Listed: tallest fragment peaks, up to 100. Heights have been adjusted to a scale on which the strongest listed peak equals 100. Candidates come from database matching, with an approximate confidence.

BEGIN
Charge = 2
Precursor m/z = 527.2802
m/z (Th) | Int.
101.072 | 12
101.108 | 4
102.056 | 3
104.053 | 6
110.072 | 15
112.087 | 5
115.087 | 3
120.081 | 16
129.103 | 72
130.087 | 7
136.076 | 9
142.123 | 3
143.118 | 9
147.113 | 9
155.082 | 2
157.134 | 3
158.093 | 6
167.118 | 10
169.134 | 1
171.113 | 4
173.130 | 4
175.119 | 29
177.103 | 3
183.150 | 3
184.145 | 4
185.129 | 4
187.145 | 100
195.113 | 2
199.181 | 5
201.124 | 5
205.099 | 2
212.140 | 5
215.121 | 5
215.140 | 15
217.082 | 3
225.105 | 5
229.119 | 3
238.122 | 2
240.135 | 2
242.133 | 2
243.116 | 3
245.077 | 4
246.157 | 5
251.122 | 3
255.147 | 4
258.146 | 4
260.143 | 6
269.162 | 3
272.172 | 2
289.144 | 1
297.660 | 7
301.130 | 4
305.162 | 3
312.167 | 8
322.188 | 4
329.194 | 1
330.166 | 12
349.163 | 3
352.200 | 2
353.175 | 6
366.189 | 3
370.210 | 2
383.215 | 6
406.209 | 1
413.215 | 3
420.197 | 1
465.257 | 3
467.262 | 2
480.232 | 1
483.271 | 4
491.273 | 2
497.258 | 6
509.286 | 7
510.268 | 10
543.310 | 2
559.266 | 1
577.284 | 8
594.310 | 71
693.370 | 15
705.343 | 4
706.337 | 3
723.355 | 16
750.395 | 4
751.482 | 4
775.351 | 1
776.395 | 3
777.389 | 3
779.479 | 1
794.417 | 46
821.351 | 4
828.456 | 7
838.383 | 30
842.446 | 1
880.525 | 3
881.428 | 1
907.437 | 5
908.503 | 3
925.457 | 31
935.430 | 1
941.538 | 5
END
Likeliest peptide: KMTVGNTFR 99%
Calculated mass: 1052.5437 Da; Share of listed intensity explained: 23%; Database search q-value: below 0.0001; Taxon: Neurospora crassa
Explained peaks: a1 = 101.108 | immonium M = 104.053 | immonium R-NH3 = 112.087 | immonium F = 120.081 | y1-NH3 = 158.093 | y1 = 175.119 | int. TVG-H2O = 240.135 | b2-H2O = 242.133 | b2-NH3 = 243.116 | int. TVG = 258.146 | b2 = 260.143 | y5-NH3²⁺ = 289.144 | y2-NH3 = 305.162 | y2 = 322.188 | y3-NH3 = 406.209 | y6 = 693.370 | y7-NH3 = 777.389 | y7 = 794.417 | y8 = 925.457

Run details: The sample comes from Neurospora crassa. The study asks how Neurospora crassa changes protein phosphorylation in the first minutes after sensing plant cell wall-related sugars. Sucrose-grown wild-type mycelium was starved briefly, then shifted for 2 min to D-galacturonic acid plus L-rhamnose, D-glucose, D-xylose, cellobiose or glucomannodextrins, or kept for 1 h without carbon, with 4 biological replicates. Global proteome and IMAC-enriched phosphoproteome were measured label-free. Sample conditions: strain: FGSC 2489; genotype: wild type; medium: Vogel's salts, pre-grown on 2% sucrose; treatment: D-xylose; dose: 2 mM; time: 2 minute. Digestion was done with trypsin. The experiment used Q Exactive as its mass spectrometer.